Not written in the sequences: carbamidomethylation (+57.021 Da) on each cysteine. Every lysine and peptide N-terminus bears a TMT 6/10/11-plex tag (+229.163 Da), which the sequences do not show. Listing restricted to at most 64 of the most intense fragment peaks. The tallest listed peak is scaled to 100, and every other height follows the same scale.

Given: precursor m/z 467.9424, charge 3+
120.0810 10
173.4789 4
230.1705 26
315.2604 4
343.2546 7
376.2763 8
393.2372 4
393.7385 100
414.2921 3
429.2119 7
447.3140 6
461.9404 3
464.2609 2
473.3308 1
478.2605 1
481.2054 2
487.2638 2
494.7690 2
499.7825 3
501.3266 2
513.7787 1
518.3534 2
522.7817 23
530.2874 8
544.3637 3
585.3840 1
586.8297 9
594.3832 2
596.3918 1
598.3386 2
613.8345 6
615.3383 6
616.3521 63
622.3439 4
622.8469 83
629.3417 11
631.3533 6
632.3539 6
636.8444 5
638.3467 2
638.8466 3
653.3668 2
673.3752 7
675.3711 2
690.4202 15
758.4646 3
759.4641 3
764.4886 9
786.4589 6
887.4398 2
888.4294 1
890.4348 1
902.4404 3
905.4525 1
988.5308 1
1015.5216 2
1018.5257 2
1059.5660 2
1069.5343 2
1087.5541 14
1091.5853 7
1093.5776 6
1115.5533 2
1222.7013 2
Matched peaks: none made
Rank 1: unassigned
Measured neutral mass: 1400.805 Da

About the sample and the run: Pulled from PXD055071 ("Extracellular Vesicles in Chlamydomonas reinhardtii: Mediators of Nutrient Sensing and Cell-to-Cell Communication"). Species: Chlamydomonas reinhardtii. Recorded for this sample: material: extracellular vesicles from culture medium. Proteolysis: trypsin. Spectra were acquired by HCD fragmentation; the instrument was Orbitrap Fusion.